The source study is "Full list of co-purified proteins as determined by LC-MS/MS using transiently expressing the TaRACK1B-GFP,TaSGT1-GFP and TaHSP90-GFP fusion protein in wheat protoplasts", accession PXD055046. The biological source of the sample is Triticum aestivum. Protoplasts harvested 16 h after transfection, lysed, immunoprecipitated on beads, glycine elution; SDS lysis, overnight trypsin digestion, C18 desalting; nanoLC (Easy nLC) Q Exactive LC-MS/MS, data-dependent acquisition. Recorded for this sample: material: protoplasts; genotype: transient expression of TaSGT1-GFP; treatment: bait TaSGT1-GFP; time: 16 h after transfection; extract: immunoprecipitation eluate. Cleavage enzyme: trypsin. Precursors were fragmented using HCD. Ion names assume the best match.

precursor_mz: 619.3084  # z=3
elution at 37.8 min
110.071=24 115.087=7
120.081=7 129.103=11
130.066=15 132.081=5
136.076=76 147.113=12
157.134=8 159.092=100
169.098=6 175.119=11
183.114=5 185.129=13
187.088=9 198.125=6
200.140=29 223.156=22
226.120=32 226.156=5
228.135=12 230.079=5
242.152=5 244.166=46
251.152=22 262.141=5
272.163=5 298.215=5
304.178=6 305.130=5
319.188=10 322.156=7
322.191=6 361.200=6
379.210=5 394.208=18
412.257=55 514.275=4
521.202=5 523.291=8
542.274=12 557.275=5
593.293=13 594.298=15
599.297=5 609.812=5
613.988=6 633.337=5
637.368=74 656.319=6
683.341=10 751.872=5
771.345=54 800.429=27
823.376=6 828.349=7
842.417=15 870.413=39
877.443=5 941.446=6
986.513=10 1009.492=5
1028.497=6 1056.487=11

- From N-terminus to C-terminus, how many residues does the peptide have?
  17 residues in total.

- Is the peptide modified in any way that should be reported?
  No, there is none to report.

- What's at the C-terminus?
  The residue is lysine (K).

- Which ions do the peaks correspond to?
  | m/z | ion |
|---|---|
| 147.113 | y1 |
| 244.166 | y2 |
| 412.257 | y4 |
| 637.368 | y6 |
| 319.188 | y6^2+ |
| 800.429 | y7 |
| 986.513 | y8 |
| 251.152 | b2 |
| 322.191 | b3 |
| 379.210 | b4 |
| 542.274 | b5 |
| 599.297 | b6 |
| 656.319 | b7 |
| 771.345 | b8 |
| 870.413 | b9 |
| 1056.487 | b10 |
| 129.103 | y1-H2O |
| 226.156 | y2-H2O |
| 523.291 | y5-NH3 |
| 304.178 | b3-H2O |
| 361.200 | b4-H2O |
| 223.156 | a2 |
| 842.417 | a9 |
| 1028.497 | a10 |
| 157.134 | int(IA-CO) |
| 169.098 | int(PA) |
| 185.129 | int(IA) |
| 198.125 | int(PQ-CO) |
| 226.120 | int(PQ) |
| 230.079 | int(GGD) |
| 242.152 | int(IAG) |
| 394.208 | int(PQPA) |
| 110.071 | H immonium |
| 136.076 | Y immonium |
| 159.092 | W immonium |

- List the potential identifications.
  HIAGYGGDVWYPQPAPK (confident)

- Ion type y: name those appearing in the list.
  y1, y2, y4, y6, y7 and y8.